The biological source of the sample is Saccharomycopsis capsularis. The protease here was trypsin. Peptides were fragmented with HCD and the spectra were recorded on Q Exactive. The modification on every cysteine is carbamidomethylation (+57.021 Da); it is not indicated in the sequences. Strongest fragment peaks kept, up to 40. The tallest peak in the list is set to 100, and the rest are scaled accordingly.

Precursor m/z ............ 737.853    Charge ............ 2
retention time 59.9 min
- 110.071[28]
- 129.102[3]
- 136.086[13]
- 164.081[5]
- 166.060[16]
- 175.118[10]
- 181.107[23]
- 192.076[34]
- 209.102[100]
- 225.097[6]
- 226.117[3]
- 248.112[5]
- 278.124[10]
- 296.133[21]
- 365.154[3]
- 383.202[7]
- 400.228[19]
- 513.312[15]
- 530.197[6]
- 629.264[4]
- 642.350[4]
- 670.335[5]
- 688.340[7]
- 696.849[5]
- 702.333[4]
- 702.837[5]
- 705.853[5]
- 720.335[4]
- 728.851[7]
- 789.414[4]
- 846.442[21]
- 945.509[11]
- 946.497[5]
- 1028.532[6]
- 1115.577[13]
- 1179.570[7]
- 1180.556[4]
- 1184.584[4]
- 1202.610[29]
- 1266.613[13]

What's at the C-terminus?
It is arginine (R).

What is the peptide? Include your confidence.
AHSSM(ox)VGFELPQR (0.90)

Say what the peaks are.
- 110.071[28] [imm H]
- 129.102[3] [none]
- 136.086[13] [none]
- 164.081[5] [none]
- 166.060[16] [none]
- 175.118[10] [y1]
- 181.107[23] [a2]
- 192.076[34] [none]
- 209.102[100] [b2]
- 225.097[6] [HS internal]
- 226.117[3] [PQ internal]
- 248.112[5] [none]
- 278.124[10] [b3-H2O]
- 296.133[21] [b3]
- 365.154[3] [b4-H2O]
- 383.202[7] [y3-NH3]
- 400.228[19] [y3]
- 513.312[15] [y4]
- 530.197[6] [b5]
- 629.264[4] [b6]
- 642.350[4] [y5]
- 670.335[5] [y12-CH4SO++]
- 688.340[7] [none]
- 696.849[5] [none]
- 702.333[4] [y12++]
- 702.837[5] [y12++ iso1]
- 705.853[5] [precursor-CH4SO++]
- 720.335[4] [none]
- 728.851[7] [precursor-H2O++]
- 789.414[4] [y6]
- 846.442[21] [y7]
- 945.509[11] [y8]
- 946.497[5] [none]
- 1028.532[6] [none]
- 1115.577[13] [y10-CH4SO]
- 1179.570[7] [y10]
- 1180.556[4] [none]
- 1184.584[4] [none]
- 1202.610[29] [y11-CH4SO]
- 1266.613[13] [y11]

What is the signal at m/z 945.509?
m/z: 945.509 | Ion: y8 | Description: the last 8 residues (VGFELPQR), charge 1+

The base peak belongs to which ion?
The peak at m/z 209.102 is assigned to b2, which represents the first 2 residues (AH), charge 1+.